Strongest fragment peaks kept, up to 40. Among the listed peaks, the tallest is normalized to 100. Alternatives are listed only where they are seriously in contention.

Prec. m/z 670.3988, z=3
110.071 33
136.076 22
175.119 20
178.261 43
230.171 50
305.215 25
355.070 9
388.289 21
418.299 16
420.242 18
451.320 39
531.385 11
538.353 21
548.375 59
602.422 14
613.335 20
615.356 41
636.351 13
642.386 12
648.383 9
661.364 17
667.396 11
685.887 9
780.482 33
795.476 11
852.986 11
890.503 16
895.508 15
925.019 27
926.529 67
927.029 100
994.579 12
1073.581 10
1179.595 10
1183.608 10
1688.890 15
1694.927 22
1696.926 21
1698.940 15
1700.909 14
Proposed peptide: (+304.21)-DYK(+304.21)VDLESK(+304.21) (99%)
Formula: C72[13C]21H152N14[15N]6O27
Theoretical neutral mass: 2008.1662 Da
Error: +4.1 ppm
Intensity explained: 26%
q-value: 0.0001
From protein: Zinc finger matrin-type protein 2 (Zmat2, Q9CPW7)
Location: 53-61
Fragment matches:
110.071 33 unknown
136.076 22 imm(Y)
175.119 20 unknown
178.261 43 unknown
230.171 50 unknown
305.215 25 cleaved tag
355.070 9 unknown
388.289 21 unknown
418.299 16 unknown
420.242 18 b1
451.320 39 y1
531.385 11 unknown
538.353 21 y2
548.375 59 unknown
602.422 14 unknown
613.335 20 unknown
615.356 41 b5^2
636.351 13 unknown
642.386 12 unknown
648.383 9 unknown
661.364 17 unknown
667.396 11 y3
685.887 9 unknown
780.482 33 y4
795.476 11 y8^2
852.986 11 unknown
890.503 16 unknown
895.508 15 y5
925.019 27 unknown
926.529 67 unknown
927.029 100 unknown
994.579 12 y6
1073.581 10 unknown
1179.595 10 unknown
1183.608 10 unknown
1688.890 15 unknown
1694.927 22 unknown
1696.926 21 unknown
1698.940 15 unknown
1700.909 14 unknown

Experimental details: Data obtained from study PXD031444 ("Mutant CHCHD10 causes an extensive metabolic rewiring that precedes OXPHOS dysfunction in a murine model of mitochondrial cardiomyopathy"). The sample was prepared from Mus musculus. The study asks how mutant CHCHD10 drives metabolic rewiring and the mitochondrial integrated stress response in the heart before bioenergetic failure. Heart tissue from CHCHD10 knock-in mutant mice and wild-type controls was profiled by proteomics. Recorded for this sample: material: heart. The peptides result from digestion with trypsin. Spectra were acquired by HCD fragmentation; the instrument was Orbitrap Fusion Lumos.